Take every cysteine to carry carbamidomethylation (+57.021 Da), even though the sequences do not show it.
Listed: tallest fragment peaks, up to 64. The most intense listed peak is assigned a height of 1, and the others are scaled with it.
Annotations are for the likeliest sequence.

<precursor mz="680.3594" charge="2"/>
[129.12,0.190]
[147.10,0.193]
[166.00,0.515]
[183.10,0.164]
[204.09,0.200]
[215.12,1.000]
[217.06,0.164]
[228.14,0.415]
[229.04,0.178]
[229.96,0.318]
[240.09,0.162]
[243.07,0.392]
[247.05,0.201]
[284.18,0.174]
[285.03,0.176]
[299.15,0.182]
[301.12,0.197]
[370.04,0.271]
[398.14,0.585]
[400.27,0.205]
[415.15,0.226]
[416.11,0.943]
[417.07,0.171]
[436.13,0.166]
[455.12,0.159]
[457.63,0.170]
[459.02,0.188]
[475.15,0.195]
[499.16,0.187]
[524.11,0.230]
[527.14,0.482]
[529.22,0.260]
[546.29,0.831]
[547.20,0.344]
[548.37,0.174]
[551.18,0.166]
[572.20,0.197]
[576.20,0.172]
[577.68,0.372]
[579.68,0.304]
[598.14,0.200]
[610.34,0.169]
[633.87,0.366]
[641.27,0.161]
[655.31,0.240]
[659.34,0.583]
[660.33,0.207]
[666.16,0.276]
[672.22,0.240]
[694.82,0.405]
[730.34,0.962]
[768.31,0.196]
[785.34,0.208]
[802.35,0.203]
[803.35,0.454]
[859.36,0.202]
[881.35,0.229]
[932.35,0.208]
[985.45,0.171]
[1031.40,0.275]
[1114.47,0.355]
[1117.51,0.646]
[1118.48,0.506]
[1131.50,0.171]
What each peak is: y1+ +K (147.10); y4+ +QTV (475.15); y5+ +A (546.29); y6+ +I (659.34); y7+ +A (730.34); y8+ +E (859.36); y11+ +SGN (1117.51); b2+ +LE (243.07); b11+ (1114.47); y1-H2O+ (129.12); y2-H2O+ (228.14); y5-NH3+ (529.22); a2+ (215.12); a10+ (985.45); y5+ isotope (547.20); y6+ isotope (660.33); y11+ isotope (1118.48)
Proposed sequence: LESGNEAIAQTVK (confidence 0.99)
Elemental formula: C57H98N16O22
Mass error: +0.1 ppm
Matched intensity: 38%
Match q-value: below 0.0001
Taxon: Trichodesmium erythraeum
Stretches of unproven order: L1-E2, S3-N5, Q10-T11

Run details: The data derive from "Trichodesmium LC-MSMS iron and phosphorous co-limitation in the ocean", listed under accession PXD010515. Source species: Trichodesmium erythraeum IMS101. Sample conditions: strain: IMS101. Enzymatic digestion was performed using trypsin. Spectra were acquired on Orbitrap Fusion. Fragment m/z values are accurate only to about 0.5.